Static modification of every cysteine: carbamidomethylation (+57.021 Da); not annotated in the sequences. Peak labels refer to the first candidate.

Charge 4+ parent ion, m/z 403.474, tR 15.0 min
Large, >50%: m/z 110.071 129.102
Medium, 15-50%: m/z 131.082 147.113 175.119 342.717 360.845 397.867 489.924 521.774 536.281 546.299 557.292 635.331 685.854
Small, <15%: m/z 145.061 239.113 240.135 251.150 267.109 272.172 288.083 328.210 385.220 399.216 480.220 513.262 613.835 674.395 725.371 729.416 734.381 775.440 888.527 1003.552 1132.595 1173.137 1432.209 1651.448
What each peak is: 175.119 (y1), 521.774 (y8 2+), 557.292 (y9 2+), 399.216 (parent-NH3 4+), 513.262 (y8-NH3 2+), 385.220 (b3), 328.210 (y5 2+), 613.835 (y10 2+), 240.135 (b2-NH3), 272.172 (y2)
Proposed peptides:
  KQQLAEEEARRPR - 99%
Modifications: none | Theoretical neutral mass: 1609.8649 Da | Explained intensity: 20% | Cleavages seen: 6 of 12 | Taxon: Homo sapiens | Precursor neutral mass: 1609.867 Da

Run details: Organism(s): Homo sapiens. The protease here was trypsin. Dissociation method: HCD.